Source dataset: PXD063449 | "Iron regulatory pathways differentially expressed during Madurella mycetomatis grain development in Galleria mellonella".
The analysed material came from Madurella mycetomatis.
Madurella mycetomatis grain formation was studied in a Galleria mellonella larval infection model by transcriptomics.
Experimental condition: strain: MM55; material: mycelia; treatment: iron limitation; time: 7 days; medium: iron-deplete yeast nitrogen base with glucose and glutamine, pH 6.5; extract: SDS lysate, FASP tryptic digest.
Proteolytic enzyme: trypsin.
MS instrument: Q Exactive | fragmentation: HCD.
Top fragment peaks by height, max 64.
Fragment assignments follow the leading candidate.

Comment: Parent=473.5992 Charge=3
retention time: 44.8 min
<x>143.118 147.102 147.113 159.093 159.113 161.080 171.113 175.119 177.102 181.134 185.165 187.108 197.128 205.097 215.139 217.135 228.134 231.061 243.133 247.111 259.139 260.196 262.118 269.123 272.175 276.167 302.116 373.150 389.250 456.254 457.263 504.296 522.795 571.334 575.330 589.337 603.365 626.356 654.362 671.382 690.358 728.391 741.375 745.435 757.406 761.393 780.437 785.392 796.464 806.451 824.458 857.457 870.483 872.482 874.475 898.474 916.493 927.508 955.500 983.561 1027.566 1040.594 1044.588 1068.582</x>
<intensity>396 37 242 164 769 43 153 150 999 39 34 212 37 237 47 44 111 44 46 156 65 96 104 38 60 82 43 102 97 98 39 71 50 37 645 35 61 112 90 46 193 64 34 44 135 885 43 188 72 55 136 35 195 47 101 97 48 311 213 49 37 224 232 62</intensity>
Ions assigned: 147.113 [y1]; 177.102 [a2]; 205.097 [b2]; 228.134 [internal GLG]; 260.196 [y2]; 262.118 [b3]; 456.254 [internal GLER]; 522.795 [y9(2+)]; 589.337 [y5]; 745.435 [y6]; 857.457 [y7-NH3]; 874.475 [y7]; 927.508 [b9]; 1027.566 [y9-NH3]; 1044.588 [y9]
Top hit: GFGLGLERPTMIK
Probability: 99%
Could also be: -
Mods: none
Chemical formula: C64H107N17O17S
Monoisotopic mass: 1417.7752 Da
Precursor mass error: +0.4 ppm
Share of listed intensity explained: 29%
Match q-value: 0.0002
Taxon: Madurella mycetomatis
Specificity: one end was not made by the enzyme
Stretches of unproven order: G1-F2, G5-L6, T10-M11